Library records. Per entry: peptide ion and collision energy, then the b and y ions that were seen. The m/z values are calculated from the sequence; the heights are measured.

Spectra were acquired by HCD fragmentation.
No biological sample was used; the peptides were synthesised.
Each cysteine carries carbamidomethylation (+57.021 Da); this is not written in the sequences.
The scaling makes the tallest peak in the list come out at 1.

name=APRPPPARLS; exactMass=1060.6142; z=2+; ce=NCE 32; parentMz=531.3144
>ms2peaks
106.050/0.06 = y1, 169.097/0.04 = b2, 219.134/0.05 = y2, 260.156/0.03 = b5(2+), 320.692/0.04 = y6(2+),
325.198/0.44 = b3, 369.219/0.19 = y7(2+), 422.251/0.56 = b4, 447.269/0.12 = y8(2+), 478.793/0.13 = b9(2+),
495.796/0.04 = y9(2+), 519.304/0.03 = b5, 543.325/0.04 = y5, 640.378/0.09 = y6, 687.394/0.09 = b7,
737.430/1.00 = y7

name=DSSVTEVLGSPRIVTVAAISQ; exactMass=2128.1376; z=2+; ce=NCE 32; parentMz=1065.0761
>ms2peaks
147.076/0.30 = y1, 203.066/0.02 = b2, 234.108/1.00 = y2, 290.098/0.04 = b3, 347.193/0.13 = y3,
389.167/0.07 = b4, 418.230/0.06 = y4, 489.267/0.07 = y5, 490.214/0.08 = b5, 614.812/0.01 = b12(2+),
619.257/0.13 = b6, 671.354/0.03 = b13(2+), 718.325/0.18 = b7, 720.888/0.03 = b14(2+), 771.412/0.06 = b15(2+),
820.946/0.02 = b16(2+), 831.409/0.10 = b8, 856.465/0.07 = b17(2+), 888.431/0.04 = b9, 891.983/0.03 = b18(2+),
975.463/0.04 = b10, 1154.689/0.17 = y11, 1241.721/0.08 = y12, 1298.743/0.20 = y13, 1341.701/0.02 = b13,
1411.827/0.08 = y14, 1440.769/0.03 = b14, 1510.895/0.02 = y15

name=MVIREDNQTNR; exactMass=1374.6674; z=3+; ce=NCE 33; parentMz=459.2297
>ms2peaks
175.119/0.30 = y1, 231.116/0.06 = b2, 289.162/0.03 = y2, 390.210/0.16 = y3, 516.745/0.09 = y8(2+),
518.268/0.06 = y4, 573.286/1.00 = y9(2+), 622.821/0.75 = y10(2+), 632.311/0.13 = y5, 744.371/0.06 = b6,
747.338/0.04 = y6, 858.414/0.04 = b7, 876.381/0.07 = y7

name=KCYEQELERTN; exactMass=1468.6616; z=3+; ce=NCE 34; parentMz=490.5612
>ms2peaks
133.061/0.12 = y1, 234.108/0.08 = y2, 289.133/0.13 = b2, 291.123/0.04 = b4(2+), 316.672/0.07 = y5(2+),
355.152/0.03 = b5(2+), 390.210/0.29 = y3, 452.196/0.22 = b3, 519.252/1.00 = y4, 581.239/0.21 = b4,
632.336/0.61 = y5, 709.297/0.10 = b5, 761.379/0.20 = y6, 838.340/0.11 = b6

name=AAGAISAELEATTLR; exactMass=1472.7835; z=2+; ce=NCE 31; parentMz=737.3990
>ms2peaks
143.081/0.07 = b2, 175.119/0.06 = y1, 200.103/0.37 = b3, 271.140/0.63 = b4, 288.203/0.02 = y2,
384.224/0.08 = b5, 389.251/0.04 = y3, 471.256/0.03 = b6, 490.298/0.07 = y4, 542.293/0.02 = b7,
561.336/0.18 = y5, 671.336/0.03 = b8, 690.378/0.18 = y6, 803.462/0.24 = y7, 932.505/0.29 = y8,
1003.542/0.31 = y9, 1090.574/1.00 = y10, 1203.658/0.25 = y11, 1274.695/0.01 = y12, 1331.717/0.03 = y13

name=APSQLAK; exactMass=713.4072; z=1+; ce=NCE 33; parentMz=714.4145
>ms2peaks
147.113/0.18 = y1, 169.097/0.30 = b2, 218.150/0.24 = y2, 256.129/0.18 = b3, 331.234/0.38 = y3,
384.188/1.00 = b4, 459.293/0.27 = y4, 497.272/0.94 = b5, 546.325/0.55 = y5, 568.309/0.40 = b6,
643.377/0.42 = y6

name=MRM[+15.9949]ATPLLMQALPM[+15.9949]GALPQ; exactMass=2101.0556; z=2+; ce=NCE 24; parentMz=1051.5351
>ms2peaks
147.076/0.04 = y1, 244.129/1.00 = y2, 288.149/0.01 = b2, 357.213/0.12 = y3, 506.221/0.02 = b4,
607.269/0.16 = b5, 630.817/0.04 = b11(2+), 687.359/0.02 = b12(2+), 729.360/0.59 = y7, 809.403/0.01 = b14(2+),
817.406/0.07 = b7, 837.914/0.03 = b15(2+), 842.444/0.07 = y8, 873.432/0.29 = b16(2+), 913.481/0.02 = y9,
929.974/0.55 = b17(2+), 930.490/0.37 = b8, 978.501/0.04 = b18(2+), 1041.540/0.04 = y10, 1061.530/0.09 = b9,
1172.580/0.03 = y11, 1189.589/0.06 = b10, 1260.626/0.09 = b11, 1285.664/0.01 = y12, 1373.710/0.70 = b12,
1495.801/0.05 = y14, 1617.798/0.02 = b14, 1745.857/0.06 = b16, 1858.941/0.40 = b17

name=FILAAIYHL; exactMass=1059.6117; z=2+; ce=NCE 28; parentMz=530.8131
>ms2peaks
132.102/0.06 = y1, 261.160/0.53 = b2, 269.161/0.25 = y2, 374.244/0.08 = b3, 400.737/0.03 = y7(2+),
432.224/0.15 = y3, 445.281/0.02 = b4, 545.308/0.09 = y4, 616.345/0.23 = y5, 687.382/0.36 = y6,
800.466/1.00 = y7, 913.551/0.05 = y8

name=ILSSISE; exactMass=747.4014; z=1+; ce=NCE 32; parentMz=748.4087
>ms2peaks
148.060/0.06 = y1, 227.175/1.00 = b2, 235.092/0.69 = y2, 314.207/0.34 = b3, 348.177/0.11 = y3,
401.239/0.45 = b4, 435.209/0.04 = y4, 514.324/0.06 = b5, 522.241/0.06 = y5